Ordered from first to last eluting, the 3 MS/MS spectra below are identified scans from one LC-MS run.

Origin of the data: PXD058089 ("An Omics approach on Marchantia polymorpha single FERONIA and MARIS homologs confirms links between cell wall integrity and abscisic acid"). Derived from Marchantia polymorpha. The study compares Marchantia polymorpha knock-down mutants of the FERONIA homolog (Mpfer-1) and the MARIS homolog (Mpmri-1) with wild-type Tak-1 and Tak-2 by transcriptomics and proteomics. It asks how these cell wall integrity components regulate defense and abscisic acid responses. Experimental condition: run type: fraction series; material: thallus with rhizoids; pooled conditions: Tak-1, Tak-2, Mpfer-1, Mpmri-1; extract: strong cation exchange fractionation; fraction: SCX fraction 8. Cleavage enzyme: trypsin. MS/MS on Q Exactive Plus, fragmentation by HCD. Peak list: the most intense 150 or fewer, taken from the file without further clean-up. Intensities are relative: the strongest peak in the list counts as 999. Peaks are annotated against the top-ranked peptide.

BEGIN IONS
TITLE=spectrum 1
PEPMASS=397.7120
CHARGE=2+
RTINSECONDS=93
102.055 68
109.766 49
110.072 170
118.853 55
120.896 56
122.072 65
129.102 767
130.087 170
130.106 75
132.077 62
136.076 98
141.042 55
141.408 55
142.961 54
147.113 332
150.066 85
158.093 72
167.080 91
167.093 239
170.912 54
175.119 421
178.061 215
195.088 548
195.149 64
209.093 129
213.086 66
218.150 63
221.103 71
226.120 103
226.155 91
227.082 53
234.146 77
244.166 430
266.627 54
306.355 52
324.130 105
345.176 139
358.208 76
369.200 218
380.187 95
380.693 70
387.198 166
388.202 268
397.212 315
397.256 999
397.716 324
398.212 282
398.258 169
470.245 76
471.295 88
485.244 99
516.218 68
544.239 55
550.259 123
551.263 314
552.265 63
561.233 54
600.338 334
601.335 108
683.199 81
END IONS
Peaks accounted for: 147.113 (y1 +K), 244.166 (y2 +P), 358.208 (y3 +N), 471.295 (y4 +L), 600.338 (y5 +E), 369.200 (y6^2 +H), 195.088 (b2 +GH), 324.130 (b3 +E), 551.263 (b5 +LN), 129.102 (y1-H2O), 130.087 (y1-NH3), 226.155 (y2-H2O), 167.093 (a2), 102.055 (Imm-E), 110.072 (Imm-H), 130.106 (y1-H2O M+1), 552.265 (b5 M+1)
Possible sequences:
1) GHELNPK	confident, 99%
PTMs: none | Observed mass: 793.409 Da

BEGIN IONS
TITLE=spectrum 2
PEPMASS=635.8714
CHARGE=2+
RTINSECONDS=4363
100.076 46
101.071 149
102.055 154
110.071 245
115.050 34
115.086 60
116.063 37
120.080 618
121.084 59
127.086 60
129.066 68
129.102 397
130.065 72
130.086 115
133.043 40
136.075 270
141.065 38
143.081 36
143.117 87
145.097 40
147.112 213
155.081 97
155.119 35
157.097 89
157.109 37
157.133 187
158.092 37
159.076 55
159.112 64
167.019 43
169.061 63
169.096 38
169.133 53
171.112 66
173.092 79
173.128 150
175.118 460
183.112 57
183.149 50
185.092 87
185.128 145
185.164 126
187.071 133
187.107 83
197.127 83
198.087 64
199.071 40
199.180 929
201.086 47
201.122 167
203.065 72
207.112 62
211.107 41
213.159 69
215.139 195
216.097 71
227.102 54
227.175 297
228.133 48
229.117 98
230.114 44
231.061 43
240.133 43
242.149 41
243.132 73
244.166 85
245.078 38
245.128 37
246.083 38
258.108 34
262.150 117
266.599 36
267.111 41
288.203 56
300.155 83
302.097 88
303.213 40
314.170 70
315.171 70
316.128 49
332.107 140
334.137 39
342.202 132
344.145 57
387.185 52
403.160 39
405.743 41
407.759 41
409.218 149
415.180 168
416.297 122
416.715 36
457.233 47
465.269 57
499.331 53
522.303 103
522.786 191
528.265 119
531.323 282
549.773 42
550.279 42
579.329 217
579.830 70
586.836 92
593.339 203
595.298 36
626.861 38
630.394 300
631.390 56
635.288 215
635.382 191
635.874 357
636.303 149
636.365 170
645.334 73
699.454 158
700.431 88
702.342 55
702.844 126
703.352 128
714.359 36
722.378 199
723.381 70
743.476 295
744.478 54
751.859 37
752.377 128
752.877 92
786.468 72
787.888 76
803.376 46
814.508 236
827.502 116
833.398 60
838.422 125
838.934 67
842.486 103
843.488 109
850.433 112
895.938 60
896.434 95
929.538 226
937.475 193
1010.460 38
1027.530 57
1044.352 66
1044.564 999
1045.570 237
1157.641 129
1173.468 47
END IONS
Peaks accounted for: 175.118 (y1 +R), 303.213 (y2 +K), 416.297 (y3 +I), 531.323 (y4 +D), 630.394 (y5 +V), 743.476 (y6 +L), 814.508 (y7 +A), 407.759 (y7^2), 929.538 (y8 +D), 465.269 (y8^2), 1044.564 (y9 +D), 522.786 (y9^2), 1157.641 (y10 +L), 579.329 (y10^2), 227.175 (b2 +LL), 342.202 (b3 +D), 457.233 (b4 +D), 528.265 (b5 +A), 157.109 (y1-H2O), 158.092 (y1-NH3), 1027.530 (y9-NH3), 199.180 (a2), 626.861 (precursor-H2O^2), 635.874 (precursor^2), 300.155 (int DAL), 302.097 (int DDA), 344.145 (int LDD), 415.180 (int LDDA), 579.830 (y10^2 M+1), 744.478 (y6 M+1), 1045.570 (y9 M+1)
Possible sequences:
1) LLDDALVDIKR	confident, 99%
PTMs: none | Observed mass: 1269.728 Da
Probable co-eluting peptide: EGFSQEALFSR/2 at m/z 635.81, with 187.071 (b2), 262.150 (y2), 334.137 (b3), 409.218 (y3), 522.303 (y4), 593.339 (y5), 722.378 (y6), 850.433 (y7), 937.475 (y8)

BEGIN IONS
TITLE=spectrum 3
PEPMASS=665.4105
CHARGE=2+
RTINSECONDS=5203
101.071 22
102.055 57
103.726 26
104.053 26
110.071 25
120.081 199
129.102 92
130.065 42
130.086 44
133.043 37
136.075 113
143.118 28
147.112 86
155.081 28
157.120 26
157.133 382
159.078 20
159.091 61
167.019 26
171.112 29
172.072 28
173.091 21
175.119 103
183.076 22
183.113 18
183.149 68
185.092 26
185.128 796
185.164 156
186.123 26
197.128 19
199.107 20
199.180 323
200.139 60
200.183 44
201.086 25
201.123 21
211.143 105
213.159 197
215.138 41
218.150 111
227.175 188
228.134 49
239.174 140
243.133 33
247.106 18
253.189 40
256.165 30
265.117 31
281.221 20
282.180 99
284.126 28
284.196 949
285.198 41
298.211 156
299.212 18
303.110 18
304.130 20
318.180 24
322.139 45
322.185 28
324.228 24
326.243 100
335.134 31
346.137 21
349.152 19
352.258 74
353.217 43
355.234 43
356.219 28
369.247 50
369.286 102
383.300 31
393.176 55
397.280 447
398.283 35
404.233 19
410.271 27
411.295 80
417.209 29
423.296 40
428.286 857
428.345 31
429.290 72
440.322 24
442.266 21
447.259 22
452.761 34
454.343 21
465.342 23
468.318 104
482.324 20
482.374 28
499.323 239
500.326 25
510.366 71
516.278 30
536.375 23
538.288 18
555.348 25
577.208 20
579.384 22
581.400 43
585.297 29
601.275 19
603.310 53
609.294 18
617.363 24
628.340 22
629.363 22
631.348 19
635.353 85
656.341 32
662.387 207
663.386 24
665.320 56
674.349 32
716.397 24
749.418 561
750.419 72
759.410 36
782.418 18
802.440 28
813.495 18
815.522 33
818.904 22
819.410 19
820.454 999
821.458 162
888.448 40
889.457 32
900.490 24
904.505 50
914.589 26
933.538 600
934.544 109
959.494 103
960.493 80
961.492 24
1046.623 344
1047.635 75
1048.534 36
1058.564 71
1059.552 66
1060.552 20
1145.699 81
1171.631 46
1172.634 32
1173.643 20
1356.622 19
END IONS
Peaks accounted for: 147.112 (y1 +K), 218.150 (y2 +A), 428.286 (y4 +PL), 499.323 (y5 +A), 662.387 (y6 +Y), 749.418 (y7 +S), 820.454 (y8 +A), 933.538 (y9 +L), 1046.623 (y10 +L), 1145.699 (y11 +V), 185.128 (b2 +AL), 284.196 (b3 +V), 397.280 (b4 +L), 510.366 (b5 +L), 581.400 (b6 +A), 129.102 (y1-H2O), 130.086 (y1-NH3), 200.139 (y2-H2O), 201.123 (y2-NH3), 802.440 (y8-H2O), 157.133 (a2), 369.286 (a4), 183.149 (int PL-CO), 185.164 (int LV-CO), 199.180 (int LL-CO), 211.143 (int PL), 213.159 (int LV), 227.175 (int LL), 282.180 (int APL), 298.211 (int LLA), 304.130 (int ASY-H2O), 322.139 (int ASY), 326.243 (int LVL), 353.217 (int APLA), 393.176 (int ASYA), 136.075 (Imm-Y), 200.183 (int LL-CO M+1), 285.198 (b3 M+1), 299.212 (int LLA M+1), 398.283 (b4 M+1), 429.290 (y4 M+1), 500.326 (y5 M+1), 663.386 (y6 M+1), 750.419 (y7 M+1), 821.458 (y8 M+1), 934.544 (y9 M+1), 1047.635 (y10 M+1)
Possible sequences:
1) ALVLLASYAPLAK	confident, 99%
PTMs: none | Observed mass: 1328.806 Da